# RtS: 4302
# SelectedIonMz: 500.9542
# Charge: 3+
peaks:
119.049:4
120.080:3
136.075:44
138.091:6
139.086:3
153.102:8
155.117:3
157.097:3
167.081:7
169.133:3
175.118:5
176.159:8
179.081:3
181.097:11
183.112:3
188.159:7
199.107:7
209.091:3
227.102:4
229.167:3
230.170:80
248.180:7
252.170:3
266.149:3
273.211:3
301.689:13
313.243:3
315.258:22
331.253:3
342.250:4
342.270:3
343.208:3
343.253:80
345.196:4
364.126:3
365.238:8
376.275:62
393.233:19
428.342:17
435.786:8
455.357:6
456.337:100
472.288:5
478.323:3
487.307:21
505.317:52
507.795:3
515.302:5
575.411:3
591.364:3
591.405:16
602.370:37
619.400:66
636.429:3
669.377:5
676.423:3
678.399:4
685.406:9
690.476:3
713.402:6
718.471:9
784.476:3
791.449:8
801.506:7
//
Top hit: [+229.1629]-LIYVT[+79.9663]PEK[+229.1629]
Assignment confidence: 50%
Could also be: [+229.1629]-LLYVT[+79.9663]PEK[+229.1629] (prob. 50%)
I/L variants: identical fragment masses.
Fragment annotation for the leading candidate:
136.08 → Y immonium
199.11 → internal-PE-CO
209.09 → internal-PE-H2O
227.10 → internal-PE
230.17 → tag ion
301.69 → y3++
315.26 → a1+
343.21 → y4-H3PO4++
343.25 → b1+
376.28 → y1+
428.34 → a2+
456.34 → b2+
487.31 → y2-H2O+
505.32 → y2+
591.41 → a3+
602.37 → y3+
619.40 → b3+
685.41 → y4-H3PO4+
690.48 → a4+
718.47 → b4+
784.48 → y5-H3PO4+
801.51 → b5-H3PO4+

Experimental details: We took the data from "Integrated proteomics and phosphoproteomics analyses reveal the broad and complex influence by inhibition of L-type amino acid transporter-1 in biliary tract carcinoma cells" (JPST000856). The sample comes from Homo sapiens. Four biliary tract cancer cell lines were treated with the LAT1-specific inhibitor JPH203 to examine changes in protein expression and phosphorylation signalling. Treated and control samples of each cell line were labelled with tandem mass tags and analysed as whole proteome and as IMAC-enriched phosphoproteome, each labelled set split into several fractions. Sample details: strain: KKU-213; material: biliary tract cancer cells; extract: IMAC phosphopeptide enrichment. The protease here was trypsin. Instrument of acquisition: Q Exactive.